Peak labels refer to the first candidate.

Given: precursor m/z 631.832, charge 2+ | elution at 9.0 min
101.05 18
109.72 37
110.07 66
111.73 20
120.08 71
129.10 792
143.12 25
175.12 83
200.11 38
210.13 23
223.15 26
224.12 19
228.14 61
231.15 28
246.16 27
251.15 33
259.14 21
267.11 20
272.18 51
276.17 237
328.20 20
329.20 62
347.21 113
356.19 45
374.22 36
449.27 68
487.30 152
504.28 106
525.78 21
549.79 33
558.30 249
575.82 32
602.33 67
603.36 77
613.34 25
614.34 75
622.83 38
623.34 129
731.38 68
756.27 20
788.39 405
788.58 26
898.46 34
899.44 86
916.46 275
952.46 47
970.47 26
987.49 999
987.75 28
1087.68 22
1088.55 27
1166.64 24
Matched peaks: 987.49: y9, 788.39: y7, 916.46: y8, 558.30: y10^2, 276.17: b2, 487.30: y4, 347.21: b3, 899.44: y8-NH3, 175.12: y1, 120.08: imm(F), 731.38: y6, 602.33: y5, 329.20: b3-H2O, 622.83: prec-H2O^2, 200.11: internal-AQ, 374.22: y3, 898.46: y8-H2O, 549.79: y10-NH3^2, 246.16: y2, 1088.55: b10, 970.47: y9-NH3, 259.14: b2-NH3, 328.20: internal-KAQ
Rank 1: FKAQGEDIQAR
Confidence in the match: very strong
Modifications: none
Elemental formula: C54H87N17O18
Monoisotopic mass: 1261.6415 Da
Share of listed intensity explained: 62%
Cleavages seen: 10 of 10
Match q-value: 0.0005
Organism: Acididesulfobacillus acetoxydans
Observed mass: 1261.649 Da
Termini: one end was not made by the enzyme

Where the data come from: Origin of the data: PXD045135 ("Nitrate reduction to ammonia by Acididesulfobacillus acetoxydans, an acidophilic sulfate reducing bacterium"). organism=Acididesulfobacillus acetoxydans. Sample details: strain: DSM 29876; material: cells; medium: anoxic basal medium with glycerol and yeast extract; time: mid-exponential phase; treatment: nitrate as electron acceptor (20 mM nitrate). The sample was digested using trypsin. The measurements used Orbitrap Exploris 480 as the mass spectrometer and HCD for fragmentation.